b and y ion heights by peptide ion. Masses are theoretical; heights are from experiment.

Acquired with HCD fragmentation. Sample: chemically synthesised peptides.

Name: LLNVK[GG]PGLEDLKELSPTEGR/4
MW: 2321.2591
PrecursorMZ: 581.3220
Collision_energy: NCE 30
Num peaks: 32
227.175 20 b2
232.140 6 y2
280.145 21 y5(2+)
323.661 2 y6(2+)
341.218 11 b3
341.716 3 b5(2+)
361.183 5 y3
440.287 5 b4
462.231 8 y4
508.772 3 y9(2+)
547.621 11 y15(3+)
559.283 30 y5
565.314 11 y10(2+)
597.330 1 b10(2+)
622.828 6 y11(2+)
628.334 13 y16(3+)
646.315 13 y6
661.357 9 y17(3+)
682.425 6 b5
687.349 12 y12(2+)
699.371 13 y18(3+)
737.066 5 y19(3+)
743.891 4 y13(2+)
759.400 8 y7
772.402 10 y14(2+)
782.441 1 b13(2+)
820.928 100 y15(2+)
888.442 10 y8
941.997 16 y16(2+)
991.531 2 y17(2+)
1016.537 2 y9
1129.621 1 y10

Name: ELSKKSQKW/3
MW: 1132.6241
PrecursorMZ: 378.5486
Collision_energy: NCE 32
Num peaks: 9
205.097 64 y1
333.192 55 y2
338.692 12 y5(2+)
402.740 20 y6(2+)
446.256 100 y7(2+)
465.274 46 b8(2+)
502.798 11 y8(2+)
548.283 38 y4
676.378 67 y5

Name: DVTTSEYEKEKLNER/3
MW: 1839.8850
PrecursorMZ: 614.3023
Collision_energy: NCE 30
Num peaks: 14
215.103 20 b2
316.150 4 b3
418.204 2 y3
458.764 2 y7(2+)
531.289 5 y4
604.817 7 y9(2+)
659.383 3 y5
669.338 7 y10(2+)
712.854 34 y11(2+)
763.378 35 y12(2+)
788.426 4 y6
813.902 100 y13(2+)
916.521 4 y7
1045.564 2 y8

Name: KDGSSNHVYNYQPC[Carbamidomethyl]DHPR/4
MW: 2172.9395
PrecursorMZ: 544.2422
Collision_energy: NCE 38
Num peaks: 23
175.119 7 y1
205.119 3 y3(2+)
244.129 7 b2
272.172 22 y2
301.151 9 b3
363.662 10 b7(2+)
391.174 17 y6(2+)
409.231 36 y3
494.728 6 b9(2+)
524.258 13 y4
529.237 3 y12(3+)
551.749 11 b10(2+)
589.258 2 b6
633.281 5 b11(2+)
684.288 17 y5
726.317 8 b7
781.341 100 y6
825.385 4 b8
909.400 7 y7
988.448 3 b9
1023.430 3 y17(2+)
1072.463 4 y8
1102.491 3 b10

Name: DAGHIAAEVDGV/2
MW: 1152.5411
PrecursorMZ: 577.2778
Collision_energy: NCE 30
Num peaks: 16
118.086 27 y1
175.108 64 y2
290.135 23 y3
318.659 5 b7(2+)
381.152 35 b4
383.180 10 b8(2+)
389.203 6 y4
432.714 4 b9(2+)
490.228 3 b10(2+)
494.236 43 b5
565.273 38 b6
636.310 42 b7
765.353 100 b8
864.421 34 b9
979.448 31 b10
1036.469 23 b11

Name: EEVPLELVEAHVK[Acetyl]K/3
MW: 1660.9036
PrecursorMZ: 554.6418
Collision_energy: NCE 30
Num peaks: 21
147.113 3 y1
259.092 24 b2
277.176 1 y4(2+)
312.695 4 y5(2+)
317.218 6 y2
358.161 2 b3
377.216 2 y6(2+)
416.287 5 y3
426.751 4 y7(2+)
483.293 6 y8(2+)
547.814 15 y9(2+)
553.346 7 y4
604.356 15 y10(2+)
624.383 8 y5
652.882 100 y11(2+)
702.417 12 y12(2+)
753.425 16 y6
852.494 14 y7
965.578 9 y8
1094.620 13 y9
1207.704 3 y10

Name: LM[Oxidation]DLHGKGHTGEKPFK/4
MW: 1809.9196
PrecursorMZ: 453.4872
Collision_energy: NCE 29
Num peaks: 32
147.113 11 y1
261.127 7 b2
294.181 2 y2
313.652 5 b5(2+)
369.519 3 b10(3+)
376.154 17 b3
388.526 2 b11(3+)
391.234 12 y3
395.884 3 y11(3+)
403.724 13 y7(2+)
441.570 15 y12(3+)
472.253 3 y8(2+)
479.265 16 y13(3+)
500.764 5 y9(2+)
503.250 7 b9(2+)
506.589 3 b14(3+)
517.607 43 y14(3+)
519.329 2 y4
555.612 8 b15(3+)
564.812 3 y10(2+)
566.619 100 y15(3+)
593.322 25 y11(2+)
626.297 2 b5
646.806 1 b12(2+)
648.372 3 y5
661.852 13 y12(2+)
705.393 13 y6
710.854 2 b13(2+)
718.394 4 y13(2+)
775.907 1 y14(2+)
806.441 8 y7
1000.521 1 y9

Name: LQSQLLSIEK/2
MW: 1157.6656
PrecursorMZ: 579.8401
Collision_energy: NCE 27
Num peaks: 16
147.113 6 y1
242.150 83 b2
276.155 8 y2
329.182 11 b3
389.239 5 y3
457.241 3 b4
459.269 1 y8(2+)
476.271 24 y4
523.298 9 y9(2+)
570.325 3 b5
589.356 16 y5
683.409 1 b6
702.440 12 y6
830.498 9 y7
917.530 100 y8
1045.589 4 y9

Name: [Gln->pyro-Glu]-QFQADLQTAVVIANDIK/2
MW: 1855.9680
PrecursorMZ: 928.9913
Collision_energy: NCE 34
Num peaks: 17
147.113 8 y1
259.108 15 b2
260.197 11 y2
375.224 4 y3
387.166 100 b3
458.203 23 b4
489.267 12 y4
560.304 34 y5
573.230 58 b5
673.388 25 y6
686.314 11 b6
772.456 26 y7
871.525 19 y8
915.421 9 b8
942.562 12 y9
1043.609 25 y10
1171.668 16 y11

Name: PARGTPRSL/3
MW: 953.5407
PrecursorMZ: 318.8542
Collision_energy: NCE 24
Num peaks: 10
219.134 2 y2
236.648 4 y4(2+)
242.137 5 b5(2+)
375.235 2 y3
393.733 4 y7(2+)
412.230 2 b8(2+)
429.251 100 y8(2+)
472.288 17 y4
483.267 2 b5
630.357 2 y6

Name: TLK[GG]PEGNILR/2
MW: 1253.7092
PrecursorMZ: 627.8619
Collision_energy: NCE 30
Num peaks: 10
175.119 2 y1
215.139 10 b2
399.727 2 y7(2+)
457.277 42 b3
520.796 35 y8(2+)
572.352 4 y5
577.338 2 y9(2+)
701.394 3 y6
798.447 100 y7
1040.585 12 y8

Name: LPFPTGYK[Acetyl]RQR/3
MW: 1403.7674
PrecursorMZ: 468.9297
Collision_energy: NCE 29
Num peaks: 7
175.119 1 y1
211.144 5 b2
425.238 2 y6(2+)
475.762 5 y7(2+)
524.288 100 y8(2+)
597.823 38 y9(2+)
646.349 34 y10(2+)

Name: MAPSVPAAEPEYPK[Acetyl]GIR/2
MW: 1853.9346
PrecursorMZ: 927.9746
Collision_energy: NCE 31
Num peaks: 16
203.085 2 b2
300.138 4 b3
387.170 2 b4
486.238 3 b5
501.274 1 y8(2+)
612.383 6 y5
685.359 12 y12(2+)
775.446 7 y6
826.936 2 y15(2+)
1001.541 42 y8
1130.584 9 y9
1201.621 9 y10
1272.658 6 y11
1369.711 100 y12
1468.779 1 y13
1555.812 1 y14